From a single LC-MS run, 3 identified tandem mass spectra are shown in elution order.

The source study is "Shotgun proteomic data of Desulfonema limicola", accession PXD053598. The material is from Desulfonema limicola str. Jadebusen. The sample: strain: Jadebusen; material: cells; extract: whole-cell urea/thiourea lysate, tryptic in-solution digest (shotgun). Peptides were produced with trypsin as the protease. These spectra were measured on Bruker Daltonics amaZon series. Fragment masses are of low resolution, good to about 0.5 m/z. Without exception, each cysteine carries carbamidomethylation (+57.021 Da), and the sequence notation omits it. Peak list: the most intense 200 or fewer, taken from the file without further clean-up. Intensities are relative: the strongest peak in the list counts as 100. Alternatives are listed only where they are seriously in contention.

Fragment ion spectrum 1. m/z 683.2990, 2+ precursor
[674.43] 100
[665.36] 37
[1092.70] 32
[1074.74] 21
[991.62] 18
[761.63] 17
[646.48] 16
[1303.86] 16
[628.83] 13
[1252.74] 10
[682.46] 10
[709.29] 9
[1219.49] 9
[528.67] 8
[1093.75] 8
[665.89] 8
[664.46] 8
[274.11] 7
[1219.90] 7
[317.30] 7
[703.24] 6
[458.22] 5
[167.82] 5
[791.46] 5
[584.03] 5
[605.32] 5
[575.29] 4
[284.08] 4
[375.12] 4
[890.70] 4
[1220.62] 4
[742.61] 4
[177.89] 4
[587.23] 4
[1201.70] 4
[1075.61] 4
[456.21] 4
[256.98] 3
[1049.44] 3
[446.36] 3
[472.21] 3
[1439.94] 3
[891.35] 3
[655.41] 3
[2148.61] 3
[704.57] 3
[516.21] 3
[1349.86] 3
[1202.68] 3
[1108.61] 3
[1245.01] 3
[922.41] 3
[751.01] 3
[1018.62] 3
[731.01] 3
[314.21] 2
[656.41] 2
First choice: LCTTEDAEEGIK
Confidence: 99%
Explained peaks:
y3	317.30
y4	446.36
y5	575.29
y6	646.48
y7	761.63
y8	890.70
y9	991.62
y10	1092.70
y11	1252.74
b2	274.11
b3	375.12
b5	605.32
b7	791.46
b9	1049.44
b11	1219.49
y10-H2O	1074.74
b4-H2O	458.22
b5-H2O	587.23
b11-H2O	1201.70
precursor-H2O++	674.43
y10 isotope	1093.75
b11-H2O isotope	1202.68

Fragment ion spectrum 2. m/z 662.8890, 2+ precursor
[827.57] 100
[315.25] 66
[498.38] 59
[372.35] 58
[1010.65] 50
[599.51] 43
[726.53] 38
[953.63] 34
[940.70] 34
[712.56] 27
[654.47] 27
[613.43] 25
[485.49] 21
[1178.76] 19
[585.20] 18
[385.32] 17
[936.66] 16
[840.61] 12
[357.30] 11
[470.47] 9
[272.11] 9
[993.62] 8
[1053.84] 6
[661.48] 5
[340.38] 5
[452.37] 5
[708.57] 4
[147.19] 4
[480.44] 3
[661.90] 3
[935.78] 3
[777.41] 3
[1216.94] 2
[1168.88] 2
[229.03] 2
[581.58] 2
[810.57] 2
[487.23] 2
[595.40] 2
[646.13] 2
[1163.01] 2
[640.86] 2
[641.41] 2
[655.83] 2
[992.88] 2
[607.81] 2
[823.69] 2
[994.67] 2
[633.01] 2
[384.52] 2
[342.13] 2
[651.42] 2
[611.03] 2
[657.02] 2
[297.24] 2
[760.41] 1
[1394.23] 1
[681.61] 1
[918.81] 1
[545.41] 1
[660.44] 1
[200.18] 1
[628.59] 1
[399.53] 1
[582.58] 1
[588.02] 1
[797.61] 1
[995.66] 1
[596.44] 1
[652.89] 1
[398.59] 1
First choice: GVDLIDINLGPAK
Confidence: 99%
Explained peaks:
y1	147.19
y3	315.25
y4	372.35
y5	485.49
y6	599.51
y7	712.56
y8	827.57
y9	940.70
y10	1053.84
y11	1168.88
y11++	585.20
b3	272.11
b4	385.32
b5	498.38
b6	613.43
b7	726.53
b8	840.61
b9	953.63
b10	1010.65
b12	1178.76
b5-H2O	480.44
b7-H2O	708.57
b9-H2O	935.78
b9-NH3	936.66
b10-NH3	993.62
a4	357.30
a5	470.47
b10-NH3 isotope	994.67

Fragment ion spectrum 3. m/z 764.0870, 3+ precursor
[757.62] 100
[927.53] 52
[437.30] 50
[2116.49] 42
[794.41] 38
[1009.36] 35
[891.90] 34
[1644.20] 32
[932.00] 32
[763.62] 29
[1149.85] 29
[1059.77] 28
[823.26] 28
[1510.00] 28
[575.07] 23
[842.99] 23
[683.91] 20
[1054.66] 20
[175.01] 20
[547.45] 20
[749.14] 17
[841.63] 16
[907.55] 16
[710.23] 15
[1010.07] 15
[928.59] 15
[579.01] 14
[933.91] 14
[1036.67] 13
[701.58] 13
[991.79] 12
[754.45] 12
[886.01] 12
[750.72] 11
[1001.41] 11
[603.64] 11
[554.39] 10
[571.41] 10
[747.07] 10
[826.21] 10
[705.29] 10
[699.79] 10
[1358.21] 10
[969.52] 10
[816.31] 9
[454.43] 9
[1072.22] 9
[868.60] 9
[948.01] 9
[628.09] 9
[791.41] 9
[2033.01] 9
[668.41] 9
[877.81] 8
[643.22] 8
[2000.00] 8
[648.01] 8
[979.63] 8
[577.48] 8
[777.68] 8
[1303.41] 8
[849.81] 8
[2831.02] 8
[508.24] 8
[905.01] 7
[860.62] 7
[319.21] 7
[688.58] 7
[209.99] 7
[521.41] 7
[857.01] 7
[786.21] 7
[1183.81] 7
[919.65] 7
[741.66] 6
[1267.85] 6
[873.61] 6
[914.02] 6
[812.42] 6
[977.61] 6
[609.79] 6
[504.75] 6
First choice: APAALNTNLLGISFLDNGAYVR
Confidence: 99%
Explained peaks:
y1	175.01
y3	437.30
y4	508.24
y7	794.41
y8	907.55
y8++	454.43
y9	1054.66
y10++	571.41
y11++	628.09
y17++	933.91
b10	979.63
b11	1036.67
b12	1149.85
b15++	749.14
b18++	891.90
b19++	927.53
b20++	1009.36
b21	2116.49
y5-H2O	547.45
b6-NH3	521.41
b13-H2O++	609.79